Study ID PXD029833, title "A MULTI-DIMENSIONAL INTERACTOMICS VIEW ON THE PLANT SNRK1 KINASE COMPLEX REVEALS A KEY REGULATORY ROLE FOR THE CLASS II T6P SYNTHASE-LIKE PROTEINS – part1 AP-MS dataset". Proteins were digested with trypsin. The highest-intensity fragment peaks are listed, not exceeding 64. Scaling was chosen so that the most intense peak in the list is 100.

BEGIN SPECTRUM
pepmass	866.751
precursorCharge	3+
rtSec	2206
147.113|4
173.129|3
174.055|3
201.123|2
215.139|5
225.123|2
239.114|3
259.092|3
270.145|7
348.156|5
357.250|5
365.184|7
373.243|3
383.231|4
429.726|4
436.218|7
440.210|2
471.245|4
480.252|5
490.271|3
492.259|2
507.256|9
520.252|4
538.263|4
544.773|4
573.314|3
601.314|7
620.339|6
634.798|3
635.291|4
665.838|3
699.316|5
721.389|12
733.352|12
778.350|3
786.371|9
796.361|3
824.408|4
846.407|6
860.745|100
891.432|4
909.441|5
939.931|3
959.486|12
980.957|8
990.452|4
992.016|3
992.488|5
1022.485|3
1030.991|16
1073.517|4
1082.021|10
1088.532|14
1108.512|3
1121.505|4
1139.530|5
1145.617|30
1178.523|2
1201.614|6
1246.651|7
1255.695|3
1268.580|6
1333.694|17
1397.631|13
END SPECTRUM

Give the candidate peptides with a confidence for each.
ELGTHGSNLTEEELETHTIAAW[Dioxidation]K
Match confidence: 0.90

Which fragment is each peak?
860.745 precursor-H2O³⁺
1030.991 y18²⁺
1088.532 y9
1397.631 b13
959.486 y8
721.389 y6
1082.021 b20²⁺
786.371 y13-NH3²⁺
507.256 y4
980.957 b18-H2O²⁺
601.314 y10²⁺
436.218 y3
365.184 y2
1201.614 y10
1268.580 b12
620.339 y5
480.252 y8²⁺
348.156 y2-NH3
992.488 b10-H2O
1139.530 b11
909.441 b9
699.316 b13²⁺
215.139 a2
891.432 b9-H2O
147.113 y1
429.726 y7²⁺
538.263 b5
1073.517 b20-NH3²⁺
1121.505 b11-H2O
471.245 y8-H2O²⁺
520.252 b5-H2O
544.773 y9²⁺
1022.485 y18-NH3²⁺
665.838 y11²⁺
239.114 int(TH)
634.798 b12²⁺
259.092 int(EE)
796.361 b8
778.350 b8-H2O
1108.512 b21-H2O²⁺
225.123 b2-H2O

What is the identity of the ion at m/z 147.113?
The ion y1 accounts for m/z 147.113: the last residue (K), charge 1+.

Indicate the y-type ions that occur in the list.
y1, y2, y3, y4, y5, y6, y7, y8, y9, y10, y11 and y18.

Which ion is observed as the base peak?
That's precursor-H2O³⁺ at m/z 860.745, in other words the whole peptide after loss of water.

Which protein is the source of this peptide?
Sucrose nonfermenting 4-like protein (SNF4, Q944A6), residues 221 to 243 (not unique: other genes encoding it, 2).